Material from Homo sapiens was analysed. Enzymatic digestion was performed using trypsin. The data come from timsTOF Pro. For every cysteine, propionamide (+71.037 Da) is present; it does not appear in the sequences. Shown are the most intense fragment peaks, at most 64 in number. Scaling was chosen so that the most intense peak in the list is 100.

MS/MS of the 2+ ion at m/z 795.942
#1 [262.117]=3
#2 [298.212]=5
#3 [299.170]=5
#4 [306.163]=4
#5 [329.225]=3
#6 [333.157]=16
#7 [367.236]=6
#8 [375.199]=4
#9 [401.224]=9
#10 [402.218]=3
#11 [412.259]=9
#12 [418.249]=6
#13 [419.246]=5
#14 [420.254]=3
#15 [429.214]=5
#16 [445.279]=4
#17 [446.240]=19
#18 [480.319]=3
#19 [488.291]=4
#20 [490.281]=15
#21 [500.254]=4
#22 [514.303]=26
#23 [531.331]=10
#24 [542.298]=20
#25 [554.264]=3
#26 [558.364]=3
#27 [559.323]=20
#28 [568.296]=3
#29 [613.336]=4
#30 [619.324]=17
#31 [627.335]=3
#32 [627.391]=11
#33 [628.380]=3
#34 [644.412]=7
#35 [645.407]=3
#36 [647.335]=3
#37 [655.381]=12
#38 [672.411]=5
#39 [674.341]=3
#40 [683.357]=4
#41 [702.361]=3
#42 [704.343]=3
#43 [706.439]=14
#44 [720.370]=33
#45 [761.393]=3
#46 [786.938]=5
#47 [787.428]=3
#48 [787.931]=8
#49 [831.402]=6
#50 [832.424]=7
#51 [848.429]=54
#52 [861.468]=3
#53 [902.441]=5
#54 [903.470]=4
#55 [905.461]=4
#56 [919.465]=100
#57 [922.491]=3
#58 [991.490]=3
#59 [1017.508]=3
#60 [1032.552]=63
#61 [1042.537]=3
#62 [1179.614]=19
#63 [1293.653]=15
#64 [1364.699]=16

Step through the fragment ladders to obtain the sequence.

Precursor m/z = 795.942, charge = 2+, neutral mass = 1589.869 Da.

The y ladder begins at 19.018 (water plus a proton) and is read from the C-terminus:
y2 306.163: +287.145 = possibly C(+71.04) + L/I, or M + R, or T + W (order not shown)
y3 419.246: +113.083 = L/I
y4 490.281: +71.035 = A
y5 619.324: +129.043 = E
y6 720.370: +101.046 = T
y7 848.429: +128.059 = Q
y8 919.465: +71.036 = A
y9 1032.552: +113.087 = L/I
y10 1179.614: +147.062 = F
y11 1293.653: +114.039 = N
y12 1364.699: +71.046 = A
Spacing between the final y ion and MH+: 226.18 = perhaps L/I + L/I

b series | from N-terminus | start H+ (1.007):
b(n) 298.212: +297.205 = residues left unassigned
b(n) 412.259: +114.047 = N
b(n) 559.323: +147.064 = F
b(n) 672.411: +113.088 = L/I

What the steps support is [226.18 Da]ANFLAQTEAL[287.145 Da]; they leave the rest open. I and L are not distinguished.

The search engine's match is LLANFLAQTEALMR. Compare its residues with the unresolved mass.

226.18 = LL (calculated 226.168)
287.145 = MR (calculated 287.142)
Total: 1589.860 Da calculated, 1589.869 Da from the precursor.

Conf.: 99%
Fragment ions: 262.117 is int. NF | 298.212 is b3 | 299.170 is int. LAN | 306.163 is y2 | 333.157 is int. ANF | 402.218 is y3-NH3 | 412.259 is b4 | 419.246 is y3 | 446.240 is int. LANF | 490.281 is y4 | 531.331 is a5 | 542.298 is b5-NH3 | 559.323 is b5 | 619.324 is y5 | 644.412 is a6 | 647.335 is y11^2+ | 655.381 is b6-NH3 | 672.411 is b6 | 674.341 is y12-NH3^2+ | 702.361 is y6-H2O | 720.370 is y6 | 786.938 is precursor-H2O^2+ | 787.428 is precursor-NH3^2+ | 831.402 is y7-NH3 | 848.429 is y7 | 902.441 is y8-NH3 | 919.465 is y8 | 1032.552 is y9 | 1179.614 is y10 | 1293.653 is y11 | 1364.699 is y12